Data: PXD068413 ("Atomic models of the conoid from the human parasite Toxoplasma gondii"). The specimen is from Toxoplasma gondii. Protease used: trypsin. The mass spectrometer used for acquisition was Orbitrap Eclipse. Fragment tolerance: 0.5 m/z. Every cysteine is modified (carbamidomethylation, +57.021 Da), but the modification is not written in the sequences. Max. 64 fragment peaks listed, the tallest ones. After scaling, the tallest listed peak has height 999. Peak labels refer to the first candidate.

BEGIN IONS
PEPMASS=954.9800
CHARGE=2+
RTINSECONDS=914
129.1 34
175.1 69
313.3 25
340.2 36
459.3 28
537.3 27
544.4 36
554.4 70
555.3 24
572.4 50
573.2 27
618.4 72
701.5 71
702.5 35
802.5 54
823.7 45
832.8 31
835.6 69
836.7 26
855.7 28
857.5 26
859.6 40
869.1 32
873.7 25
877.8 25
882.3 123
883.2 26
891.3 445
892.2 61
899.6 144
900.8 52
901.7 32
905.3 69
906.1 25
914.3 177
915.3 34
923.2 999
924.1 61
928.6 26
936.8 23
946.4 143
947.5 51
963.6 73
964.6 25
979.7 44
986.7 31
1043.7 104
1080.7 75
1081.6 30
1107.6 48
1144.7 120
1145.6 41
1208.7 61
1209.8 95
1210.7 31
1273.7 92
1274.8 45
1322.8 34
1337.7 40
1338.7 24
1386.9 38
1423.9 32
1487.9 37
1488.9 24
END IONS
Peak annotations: y1 at 175.1 | y5 at 618.4 | y8 at 963.6 | y10 at 1107.6 | y11 at 1208.7 | y12 at 1337.7 | y17++ at 891.3 | b5 at 459.3 | b6 at 572.4 | b8 at 802.5 | b9 at 859.6 | b11 at 1043.7 | y17-H2O++ at 882.3 | b4-H2O at 340.2 | b6-H2O at 554.4 | b10-H2O at 928.6 | b13-H2O at 1273.7 | a6 at 544.4 | y8 isotope at 964.6 | y12 isotope at 1338.7
First choice: KAGTTLETGSPM[+15.9949]TPAM[+15.9949]KR (0.99)
Chemical formula: C78H137N23O28S2 | Calculated monoisotopic mass: 1907.9445 Da | Mass error: +0.5 ppm | Bond coverage: 10 of 17 | Source protein: Uncharacterized protein (TGME49_320030, A0A125YRH1) | Residues: 522-539 | Protein's organism: Toxoplasma gondii | Residues the ladder does not order: A2-T5, M12-T13, P14-K17